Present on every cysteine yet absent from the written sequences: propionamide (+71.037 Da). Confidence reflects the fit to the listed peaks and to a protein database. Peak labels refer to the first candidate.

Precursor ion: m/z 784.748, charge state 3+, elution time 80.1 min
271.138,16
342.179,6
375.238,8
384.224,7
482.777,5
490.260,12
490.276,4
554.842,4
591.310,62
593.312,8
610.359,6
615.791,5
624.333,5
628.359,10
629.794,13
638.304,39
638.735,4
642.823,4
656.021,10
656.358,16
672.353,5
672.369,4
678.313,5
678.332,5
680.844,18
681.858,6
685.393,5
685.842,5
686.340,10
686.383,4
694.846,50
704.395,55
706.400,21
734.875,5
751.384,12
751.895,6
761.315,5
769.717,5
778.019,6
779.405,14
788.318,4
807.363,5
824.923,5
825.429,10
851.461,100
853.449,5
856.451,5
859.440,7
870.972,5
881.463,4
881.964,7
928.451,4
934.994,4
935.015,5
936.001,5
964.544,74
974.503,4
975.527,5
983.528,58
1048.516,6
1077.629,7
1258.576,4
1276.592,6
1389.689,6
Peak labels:
* 375.238 = y3+
* 490.260 = y4+
* 591.310 = y5+
* 704.395 = y6+
* 851.461 = y7+
* 964.544 = y8+
* 482.777 = y8++
* 1077.629 = y9+
* 628.359 = b6+
* 685.393 = b7+
* 859.440 = b8+
* 638.304 = b12++
* 694.846 = b13++
* 751.384 = b14++
* 824.923 = b15++
* 881.463 = b16++
* 686.383 = y6-H2O+
* 610.359 = b6-H2O+
* 928.451 = b9-H2O+
* 1258.576 = b12-NH3+
* 629.794 = b12-NH3++
* 685.842 = b13-H2O++
* 342.179 = internal-NNI
* 825.429 = b15++ M+1
* 881.964 = b16++ M+1
Suggested sequence: KIADSIGCSTNNILFLTDVTR
Assignment confidence: almost certain
Lower-ranked matches: nothing close
Calculated mass: 2351.2155 Da
Matched intensity: 61%
Cleavages seen: 10 of 20
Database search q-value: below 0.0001
Protein: Enolase-phosphatase E1 (ENOPH1, Q9UHY7)
Residues: 195-215
Order taken from the database: K1-I6, S9-N12, V19-R21

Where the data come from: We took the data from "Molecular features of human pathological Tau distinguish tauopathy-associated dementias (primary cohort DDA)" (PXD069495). Organism: Homo sapiens. Sample conditions: material: cerebral cortex; clinical group: chronic traumatic encephalopathy; extract: sarkosyl-insoluble fraction. The digestion used trypsin. Instrument for these spectra: timsTOF Pro.